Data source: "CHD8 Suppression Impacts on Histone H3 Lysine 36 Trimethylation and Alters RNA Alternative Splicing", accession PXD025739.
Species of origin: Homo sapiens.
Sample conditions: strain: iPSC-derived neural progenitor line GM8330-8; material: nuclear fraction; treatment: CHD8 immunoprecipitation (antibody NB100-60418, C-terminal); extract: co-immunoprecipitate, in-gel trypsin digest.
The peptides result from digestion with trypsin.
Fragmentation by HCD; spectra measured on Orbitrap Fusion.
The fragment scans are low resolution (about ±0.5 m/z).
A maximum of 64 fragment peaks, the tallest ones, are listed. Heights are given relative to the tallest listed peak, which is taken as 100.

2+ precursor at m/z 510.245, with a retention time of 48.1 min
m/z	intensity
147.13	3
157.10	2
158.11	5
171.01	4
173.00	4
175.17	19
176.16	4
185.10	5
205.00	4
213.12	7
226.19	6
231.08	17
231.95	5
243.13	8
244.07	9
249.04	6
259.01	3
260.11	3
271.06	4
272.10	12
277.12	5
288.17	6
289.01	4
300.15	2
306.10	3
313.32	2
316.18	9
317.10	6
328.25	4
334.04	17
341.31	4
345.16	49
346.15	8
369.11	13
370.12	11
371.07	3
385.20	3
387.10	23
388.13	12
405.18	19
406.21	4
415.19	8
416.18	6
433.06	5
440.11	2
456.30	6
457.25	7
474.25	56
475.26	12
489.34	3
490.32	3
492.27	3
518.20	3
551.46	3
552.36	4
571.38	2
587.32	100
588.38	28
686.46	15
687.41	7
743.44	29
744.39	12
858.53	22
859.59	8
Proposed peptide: TETTMSPPR
Confidence in the match: 99%
Alternative assignments: -
Mods: none | Elemental formula: C41H70N12O16S | Intensity explained: 43% | Bonds covered: 7 of 8 | Protein match: Zinc finger protein 646 (ZNF646, O15015) | Residues: 607-615 | Species: Homo sapiens | Residues the ladder does not order: T1-E2
Peaks accounted for:
147.13	3	none
157.10	2	y1-H2O
158.11	5	y1-NH3
171.01	4	none
173.00	4	none
175.17	19	y1
176.16	4	none
185.10	5	none
205.00	4	none
213.12	7	b2-H2O
226.19	6	none
231.08	17	b2
231.95	5	none
243.13	8	none
244.07	9	none
249.04	6	none
259.01	3	none
260.11	3	none
271.06	4	none
272.10	12	y2
277.12	5	none
288.17	6	none
289.01	4	none
300.15	2	none
306.10	3	none
313.32	2	none
316.18	9	none
317.10	6	none
328.25	4	none
334.04	17	none
341.31	4	none
345.16	49	y6 2+
346.15	8	none
369.11	13	y3
370.12	11	none
371.07	3	none
385.20	3	none
387.10	23	none
388.13	12	none
405.18	19	a4
406.21	4	none
415.19	8	b4-H2O
416.18	6	none
433.06	5	b4
440.11	2	none
456.30	6	y4
457.25	7	none
474.25	56	none
475.26	12	none
489.34	3	none
490.32	3	none
492.27	3	none
518.20	3	none
551.46	3	none
552.36	4	none
571.38	2	none
587.32	100	y5
588.38	28	y5 isotope
686.46	15	none
687.41	7	none
743.44	29	none
744.39	12	none
858.53	22	none
859.59	8	none